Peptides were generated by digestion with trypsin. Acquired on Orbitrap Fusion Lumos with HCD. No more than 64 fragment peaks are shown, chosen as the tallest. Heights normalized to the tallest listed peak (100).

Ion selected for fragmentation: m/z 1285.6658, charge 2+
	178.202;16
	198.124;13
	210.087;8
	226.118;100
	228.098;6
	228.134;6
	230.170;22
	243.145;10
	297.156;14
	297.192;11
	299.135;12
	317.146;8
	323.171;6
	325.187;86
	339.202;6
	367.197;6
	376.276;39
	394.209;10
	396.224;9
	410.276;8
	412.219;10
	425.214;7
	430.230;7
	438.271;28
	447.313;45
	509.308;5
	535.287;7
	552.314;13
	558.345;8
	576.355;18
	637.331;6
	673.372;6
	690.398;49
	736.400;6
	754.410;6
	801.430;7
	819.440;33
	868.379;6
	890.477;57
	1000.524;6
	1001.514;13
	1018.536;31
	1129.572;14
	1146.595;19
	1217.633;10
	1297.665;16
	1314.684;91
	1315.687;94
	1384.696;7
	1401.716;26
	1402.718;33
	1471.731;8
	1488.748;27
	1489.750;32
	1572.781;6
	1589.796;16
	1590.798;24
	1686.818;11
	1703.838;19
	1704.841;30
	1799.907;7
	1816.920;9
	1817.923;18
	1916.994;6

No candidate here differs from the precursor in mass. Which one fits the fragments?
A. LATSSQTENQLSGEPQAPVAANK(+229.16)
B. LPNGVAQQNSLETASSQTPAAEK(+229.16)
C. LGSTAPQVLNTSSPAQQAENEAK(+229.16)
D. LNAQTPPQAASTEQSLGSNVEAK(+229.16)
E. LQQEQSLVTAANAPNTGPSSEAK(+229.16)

Choice C, LGSTAPQVLNTSSPAQQAENEAK(+229.16).

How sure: firm, 99%
Peak labels:
376.276: y1
447.313: y2
576.355: y3
690.398: y4
819.440: y5
890.477: y6
1018.536: y7
1146.595: y8
1217.633: y9
1314.684: y10
1401.716: y11
1488.748: y12
1589.796: y13
1703.838: y14
1816.920: y15
430.230: b5
754.410: b8
558.345: y3-H2O
673.372: y4-NH3
801.430: y5-H2O
1000.524: y7-H2O
1001.514: y7-NH3
1129.572: y8-NH3
1297.665: y10-NH3
1384.696: y11-NH3
1471.731: y12-NH3
1572.781: y13-NH3
1686.818: y14-NH3
1799.907: y15-NH3
412.219: b5-H2O
637.331: b7-H2O
736.400: b8-H2O
198.124: internal PQ-CO
226.118: internal PQ
228.134: internal QV
297.156: internal APQ
317.146: internal GSTA
325.187: internal PQV
396.224: internal APQV
425.214: internal PAQQ
438.271: internal PQVL
552.314: internal PQVLN
230.170: intact tag
1315.687: y10 isotope
1402.718: y11 isotope
1489.750: y12 isotope
1590.798: y13 isotope
1704.841: y14 isotope
1817.923: y15 isotope